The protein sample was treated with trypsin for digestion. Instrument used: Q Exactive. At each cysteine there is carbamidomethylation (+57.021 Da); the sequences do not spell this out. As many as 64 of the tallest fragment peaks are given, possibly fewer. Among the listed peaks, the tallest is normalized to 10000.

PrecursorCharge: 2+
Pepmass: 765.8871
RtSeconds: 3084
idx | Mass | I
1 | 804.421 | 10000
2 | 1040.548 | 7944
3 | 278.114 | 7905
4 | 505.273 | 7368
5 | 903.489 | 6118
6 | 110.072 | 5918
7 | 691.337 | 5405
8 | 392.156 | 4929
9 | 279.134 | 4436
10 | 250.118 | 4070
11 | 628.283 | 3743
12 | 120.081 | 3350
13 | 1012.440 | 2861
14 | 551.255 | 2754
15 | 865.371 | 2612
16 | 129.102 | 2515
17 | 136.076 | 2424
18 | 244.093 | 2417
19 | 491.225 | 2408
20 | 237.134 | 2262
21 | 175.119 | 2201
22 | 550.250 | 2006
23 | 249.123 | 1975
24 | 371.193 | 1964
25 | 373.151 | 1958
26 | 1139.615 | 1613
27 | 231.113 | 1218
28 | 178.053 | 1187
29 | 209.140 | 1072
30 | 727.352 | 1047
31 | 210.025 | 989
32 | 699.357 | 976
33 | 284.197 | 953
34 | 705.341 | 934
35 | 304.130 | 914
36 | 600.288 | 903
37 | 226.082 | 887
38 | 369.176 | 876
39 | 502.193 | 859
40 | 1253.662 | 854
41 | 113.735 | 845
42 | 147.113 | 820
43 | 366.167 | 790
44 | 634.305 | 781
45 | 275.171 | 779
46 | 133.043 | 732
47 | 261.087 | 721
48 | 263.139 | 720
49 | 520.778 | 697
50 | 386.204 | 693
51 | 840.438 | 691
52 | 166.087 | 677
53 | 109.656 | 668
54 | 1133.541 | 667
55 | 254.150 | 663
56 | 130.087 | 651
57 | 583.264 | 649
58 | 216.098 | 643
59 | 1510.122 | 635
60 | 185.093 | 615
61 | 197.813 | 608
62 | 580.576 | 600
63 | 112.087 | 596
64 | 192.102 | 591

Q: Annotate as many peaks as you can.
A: [(110.072, "imm(H)"), (112.087, "imm(R-NH3)"), (136.076, "imm(Y)"), (175.119, "y1"), (209.140, "internal VH-CO"), (237.134, "internal VH"), (244.093, "internal ADG"), (250.118, "a2"), (261.087, "b2-NH3"), (278.114, "b2"), (284.197, "internal VLA"), (392.156, "b3"), (491.225, "b4"), (505.273, "y5"), (520.778, "y10(2+)"), (600.288, "a5"), (628.283, "b5"), (691.337, "y7"), (699.357, "a6"), (727.352, "b6"), (804.421, "y8"), (840.438, "b7"), (903.489, "y9"), (1040.548, "y10"), (1139.615, "y11"), (1253.662, "y12")]

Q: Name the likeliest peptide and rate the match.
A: NYNVHVLADGVSSR
Match probability: 0.99
Other possibilities: none close

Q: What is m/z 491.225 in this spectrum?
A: m/z 491.225 = b4; the first 4 residues (NYNV), charge 1+.

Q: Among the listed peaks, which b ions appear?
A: b2, b3, b4, b5, b6 and b7.

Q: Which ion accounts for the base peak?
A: m/z 804.421 is y8: the last 8 residues (LADGVSSR), charge 1+.